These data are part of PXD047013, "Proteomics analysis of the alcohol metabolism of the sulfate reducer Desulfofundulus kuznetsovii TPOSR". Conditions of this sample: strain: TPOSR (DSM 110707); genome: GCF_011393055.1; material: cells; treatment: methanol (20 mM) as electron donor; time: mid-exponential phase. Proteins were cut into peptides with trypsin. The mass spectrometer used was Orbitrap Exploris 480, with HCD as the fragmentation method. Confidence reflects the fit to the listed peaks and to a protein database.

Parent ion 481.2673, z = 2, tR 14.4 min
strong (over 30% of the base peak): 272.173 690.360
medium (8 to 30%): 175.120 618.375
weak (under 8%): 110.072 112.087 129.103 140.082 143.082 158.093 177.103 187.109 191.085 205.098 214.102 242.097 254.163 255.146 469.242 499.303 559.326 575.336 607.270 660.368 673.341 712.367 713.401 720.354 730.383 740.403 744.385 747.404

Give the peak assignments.
175.120: y1 +R | 272.173: y2 +P | 205.098: b2 +GF | 575.336: b5 +LTR | 690.360: b6 +D | 158.093: y1-NH3 | 254.163: y2-H2O | 255.146: y2-NH3 | 740.403: y6-NH3 | 177.103: a2 | 112.087: Imm-R-NH3

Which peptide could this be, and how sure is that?
GFLTRDPR
Confidence: probable, 95%

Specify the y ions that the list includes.
y1 and y2.

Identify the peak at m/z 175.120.
m/z 175.120: y1, the last residue (R), charge 1+.

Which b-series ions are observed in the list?
b2, b5 and b6.

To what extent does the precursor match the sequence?
From the calculated m/z, 481.2643, an error of +6.2 ppm follows.